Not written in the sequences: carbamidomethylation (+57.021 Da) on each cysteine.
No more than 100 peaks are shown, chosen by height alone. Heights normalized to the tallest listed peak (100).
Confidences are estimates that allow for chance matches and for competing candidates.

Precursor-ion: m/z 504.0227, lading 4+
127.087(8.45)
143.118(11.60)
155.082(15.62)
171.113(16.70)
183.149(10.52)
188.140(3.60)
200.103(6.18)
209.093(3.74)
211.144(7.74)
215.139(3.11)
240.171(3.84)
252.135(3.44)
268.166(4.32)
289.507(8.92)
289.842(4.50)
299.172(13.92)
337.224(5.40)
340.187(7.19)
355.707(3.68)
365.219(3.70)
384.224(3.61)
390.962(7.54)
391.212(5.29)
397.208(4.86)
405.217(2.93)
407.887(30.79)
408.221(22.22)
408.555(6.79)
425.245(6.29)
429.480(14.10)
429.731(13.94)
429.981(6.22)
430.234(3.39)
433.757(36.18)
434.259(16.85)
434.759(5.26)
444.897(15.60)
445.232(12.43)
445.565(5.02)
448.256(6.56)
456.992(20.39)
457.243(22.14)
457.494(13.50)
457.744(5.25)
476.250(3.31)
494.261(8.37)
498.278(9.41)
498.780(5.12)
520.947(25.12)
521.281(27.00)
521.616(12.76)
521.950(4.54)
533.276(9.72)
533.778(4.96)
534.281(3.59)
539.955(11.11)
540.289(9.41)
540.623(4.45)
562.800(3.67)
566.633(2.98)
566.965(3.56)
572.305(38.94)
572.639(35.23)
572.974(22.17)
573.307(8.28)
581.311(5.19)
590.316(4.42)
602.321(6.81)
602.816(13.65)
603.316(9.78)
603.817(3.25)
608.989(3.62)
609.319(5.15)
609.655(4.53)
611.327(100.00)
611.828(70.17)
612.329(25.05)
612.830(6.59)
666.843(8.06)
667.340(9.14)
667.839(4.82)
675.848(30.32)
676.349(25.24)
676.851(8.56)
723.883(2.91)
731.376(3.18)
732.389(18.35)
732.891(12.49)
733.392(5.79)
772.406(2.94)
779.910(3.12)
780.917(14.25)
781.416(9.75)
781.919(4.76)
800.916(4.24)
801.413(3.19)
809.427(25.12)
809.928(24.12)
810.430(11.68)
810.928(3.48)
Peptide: VAQPGPLEPEEPRAGGRPR [0.99]
Elemental formula: C86H141N29O27; Calculated monoisotopic mass: 2012.0552 Da; Precursor mass error: +3.2 ppm; Share of listed intensity explained: 84%; Source protein: DDRGK domain-containing protein 1 (DDRGK1, Q96HY6); Species: Homo sapiens
Peaks accounted for: 433.757 (y(8)++), 289.507 (y(8)+++), 498.278 (y(9)++), 562.800 (y(10)++), 611.327 (y(11)++), 407.887 (y(11)+++), 675.848 (y(12)++), 732.389 (y(13)++), 780.917 (y(14)++), 520.947 (y(14)+++), 809.427 (y(15)++), 539.955 (y(15)+++), 572.305 (y(16)+++), 429.480 (y(16)++++), 171.113 (b(2)), 299.172 (b(3)), 425.245 (y(8)-NH3++), 602.321 (y(11)-H2O++), 602.816 (y(11)-NH3++), 666.843 (y(12)-H2O++), 667.340 (y(12)-NH3++), 723.883 (y(13)-NH3++), 772.406 (y(14)-NH3++), 800.916 (y(15)-NH3++), 533.276 (b(6)-NH3), 143.118 (a(2)), 127.087 (int(PG-CO)), 155.082 (int(PG)), 183.149 (int(PL-CO)), 200.103 (int(AQ)), 211.144 (int(PL)), 252.135 (int(PGP)), 268.166 (int(GPL)), 340.187 (int(PLE)), 365.219 (int(PGPL)), 397.208 (int(GPLE)), 494.261 (int(PGPLE)), 289.842 (y(8)+++ M+1), 408.221 (y(11)+++ M+1), 408.555 (y(11)+++ M+2), 429.731 (y(16)++++ M+1), 429.981 (y(16)++++ M+2), 430.234 (y(16)++++ M+3), 434.259 (y(8)++ M+1), 434.759 (y(8)++ M+2), 498.780 (y(9)++ M+1), 521.281 (y(14)+++ M+1), 521.616 (y(14)+++ M+2), 521.950 (y(14)+++ M+3), 534.281 (b(6)-NH3 M+1), 540.289 (y(15)+++ M+1), 540.623 (y(15)+++ M+2), 572.639 (y(16)+++ M+1), 572.974 (y(16)+++ M+2), 573.307 (y(16)+++ M+3), 603.316 (y(11)-NH3++ M+1), 603.817 (y(11)-NH3++ M+2), 611.828 (y(11)++ M+1), 612.329 (y(11)++ M+2), 612.830 (y(11)++ M+3), 667.839 (y(12)-NH3++ M+1), 676.349 (y(12)++ M+1), 676.851 (y(12)++ M+2), 732.891 (y(13)++ M+1), 733.392 (y(13)++ M+2), 781.416 (y(14)++ M+1), 781.919 (y(14)++ M+2), 801.413 (y(15)-NH3++ M+1), 809.928 (y(15)++ M+1), 810.430 (y(15)++ M+2), 810.928 (y(15)++ M+3)

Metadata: Species of origin: Homo sapiens. The digesting enzyme was trypsin. Fragmentation method: HCD.